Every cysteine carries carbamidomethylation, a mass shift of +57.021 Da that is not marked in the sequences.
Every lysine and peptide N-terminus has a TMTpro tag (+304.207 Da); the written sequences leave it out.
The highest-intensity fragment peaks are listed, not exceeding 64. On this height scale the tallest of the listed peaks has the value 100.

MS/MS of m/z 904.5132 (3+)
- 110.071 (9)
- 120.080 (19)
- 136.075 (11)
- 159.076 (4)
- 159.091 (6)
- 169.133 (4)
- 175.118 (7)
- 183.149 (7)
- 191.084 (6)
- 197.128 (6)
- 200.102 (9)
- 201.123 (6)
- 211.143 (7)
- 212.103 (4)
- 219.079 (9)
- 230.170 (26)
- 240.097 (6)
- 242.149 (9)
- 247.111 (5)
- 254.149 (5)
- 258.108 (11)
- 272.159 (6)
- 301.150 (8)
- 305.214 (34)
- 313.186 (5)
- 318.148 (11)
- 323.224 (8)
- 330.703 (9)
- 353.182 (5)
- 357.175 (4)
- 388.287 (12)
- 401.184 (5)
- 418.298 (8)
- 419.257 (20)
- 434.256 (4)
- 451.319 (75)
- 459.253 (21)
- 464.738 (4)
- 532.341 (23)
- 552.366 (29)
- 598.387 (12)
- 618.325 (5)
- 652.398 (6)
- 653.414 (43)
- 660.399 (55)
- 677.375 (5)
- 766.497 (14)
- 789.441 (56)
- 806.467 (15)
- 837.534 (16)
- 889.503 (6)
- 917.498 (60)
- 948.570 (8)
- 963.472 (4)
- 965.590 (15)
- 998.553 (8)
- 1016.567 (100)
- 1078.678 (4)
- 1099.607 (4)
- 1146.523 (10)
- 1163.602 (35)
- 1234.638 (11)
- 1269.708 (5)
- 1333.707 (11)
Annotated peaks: int(M[Oxidation]A-CO) (191.084) | int(AQ) (200.102) | int(VT) (201.123) | int(M[Oxidation]A) (219.079) | int(QE-H2O) (240.097) | int(LQ) (242.149) | int(VM[Oxidation]) (247.111) | int(AVT-H2O) (254.149) | int(QE) (258.108) | int(AVT) (272.159) | int(TAQ) (301.150) | tag ion (305.214) | int(AQI) (313.186) | int(VM[Oxidation]A) (318.148) | int(EQV) (357.175) | b1 (419.257) | y1 (451.319) | b2 (532.341) | y2 (552.366) | y3 (653.414) | b3 (660.399) | y4 (766.497) | b4 (789.441) | y5 (837.534) | y14-NH3 2+ (889.503) | b5 (917.498) | y6-NH3 (948.570) | y6 (965.590) | b6-H2O (998.553) | b6 (1016.567) | y7 (1078.678) | b7-CH4SO (1099.607) | b7 (1163.602) | b8 (1234.638) | b9-CH4SO (1269.708) | b9 (1333.707)
First choice: NLQEQVM[Oxidation]AVTAQIQALTTK
How sure: firm
Lower-ranked matches: none
Mods: oxidation on M7
Elemental formula: C105[13C]14H205N27[15N]4O37S
Calculated monoisotopic mass: 2710.5184 Da
Cleavages seen: 16 of 18
Order not shown by the fragments: T10-Q12

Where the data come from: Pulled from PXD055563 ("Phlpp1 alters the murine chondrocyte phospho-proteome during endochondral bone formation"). Source species: Mus musculus. Sample details: material: chondrocytes; extract: total protein (unenriched); fraction: 12. The protease here was trypsin. Measured on Orbitrap Fusion Lumos.